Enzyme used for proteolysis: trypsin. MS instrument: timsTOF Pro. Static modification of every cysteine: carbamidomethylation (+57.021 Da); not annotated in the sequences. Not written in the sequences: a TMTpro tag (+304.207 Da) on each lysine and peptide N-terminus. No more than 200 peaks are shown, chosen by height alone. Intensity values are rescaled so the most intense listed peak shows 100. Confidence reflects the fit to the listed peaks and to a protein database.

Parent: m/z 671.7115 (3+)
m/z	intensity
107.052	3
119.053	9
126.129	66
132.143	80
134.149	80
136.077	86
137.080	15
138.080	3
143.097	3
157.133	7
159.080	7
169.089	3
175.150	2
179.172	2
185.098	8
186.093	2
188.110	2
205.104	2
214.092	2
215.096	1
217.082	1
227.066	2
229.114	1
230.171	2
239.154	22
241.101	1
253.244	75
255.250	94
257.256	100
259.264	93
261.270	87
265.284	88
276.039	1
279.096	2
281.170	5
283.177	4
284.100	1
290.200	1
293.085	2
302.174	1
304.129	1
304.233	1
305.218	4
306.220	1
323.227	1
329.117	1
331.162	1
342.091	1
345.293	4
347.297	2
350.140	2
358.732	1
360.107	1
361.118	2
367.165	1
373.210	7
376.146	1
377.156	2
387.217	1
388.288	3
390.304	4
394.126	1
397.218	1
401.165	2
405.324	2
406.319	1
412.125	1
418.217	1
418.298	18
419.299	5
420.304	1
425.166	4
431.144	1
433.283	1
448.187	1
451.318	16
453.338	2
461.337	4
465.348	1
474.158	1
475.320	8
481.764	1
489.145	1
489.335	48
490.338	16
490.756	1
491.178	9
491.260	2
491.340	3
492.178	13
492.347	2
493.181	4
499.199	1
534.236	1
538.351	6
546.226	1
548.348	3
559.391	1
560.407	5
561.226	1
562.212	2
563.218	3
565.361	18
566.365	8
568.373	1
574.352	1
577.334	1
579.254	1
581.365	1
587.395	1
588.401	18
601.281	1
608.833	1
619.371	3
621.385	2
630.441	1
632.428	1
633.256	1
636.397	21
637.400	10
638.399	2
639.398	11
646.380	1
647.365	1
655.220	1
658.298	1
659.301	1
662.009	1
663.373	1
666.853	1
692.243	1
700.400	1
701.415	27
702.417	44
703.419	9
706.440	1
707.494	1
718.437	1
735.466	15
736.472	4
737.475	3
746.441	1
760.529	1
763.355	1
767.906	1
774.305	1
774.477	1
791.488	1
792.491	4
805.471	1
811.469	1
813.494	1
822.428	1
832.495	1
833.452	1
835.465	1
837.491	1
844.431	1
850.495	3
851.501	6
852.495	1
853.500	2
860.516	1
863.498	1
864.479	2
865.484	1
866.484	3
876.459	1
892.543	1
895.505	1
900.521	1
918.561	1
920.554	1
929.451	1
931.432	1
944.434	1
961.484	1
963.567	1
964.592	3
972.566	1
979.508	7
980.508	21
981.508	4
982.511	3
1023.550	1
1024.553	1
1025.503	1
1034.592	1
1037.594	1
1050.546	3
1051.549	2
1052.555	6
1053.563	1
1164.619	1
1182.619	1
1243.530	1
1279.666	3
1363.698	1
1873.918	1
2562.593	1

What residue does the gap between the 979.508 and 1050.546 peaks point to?
The gap amounts to 71.038; the matching residue is alanine (A) at residue mass 71.037.

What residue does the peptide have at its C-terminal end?
K, lysine.

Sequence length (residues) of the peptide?
Residues: 13.

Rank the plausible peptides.
LAPDYDALDVANK
Certainty: secure, 99%

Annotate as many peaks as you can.
- 451.318: y1 +K
- 565.361: y2 +N
- 636.397: y3 +A
- 735.466: y4 +V
- 850.495: y5 +D
- 963.567: y6 +L
- 418.298: b1 +L
- 489.335: b2 +A
- 701.415: b4 +PD
- 864.479: b5 +Y
- 979.508: b6 +D
- 1050.546: b7 +A
- 619.371: y3-NH3
- 718.437: y4-NH3
- 832.495: y5-H2O
- 568.373: b3-H2O
- 961.484: b6-H2O
- 390.304: a1
- 461.337: a2
- 394.126: int. DYD
- 491.178: int. PDYD
- 562.212: int. PDYDA
- 136.077: Y immonium
- 126.129: tag reporter
- 132.143: tag reporter
- 134.149: tag reporter
- 137.080: Y immonium 13C
- 419.299: b1 13C
- 420.304: b1 13C2
- 490.338: b2 13C
- 566.365: y2 13C
- 637.400: y3 13C
- 638.399: y3 13C2
- 736.472: y4 13C
- 737.475: y4 13C2
- 865.484: b5 13C
- 1051.549: b7 13C

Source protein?
60S ribosomal protein L23a (I79_019872, G3I8J8), residues 338 to 350; it is shared, with other genes numbering 14.

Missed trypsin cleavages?
Missed sites: 0.

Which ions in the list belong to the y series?
y1, y2, y3, y4, y5 and y6.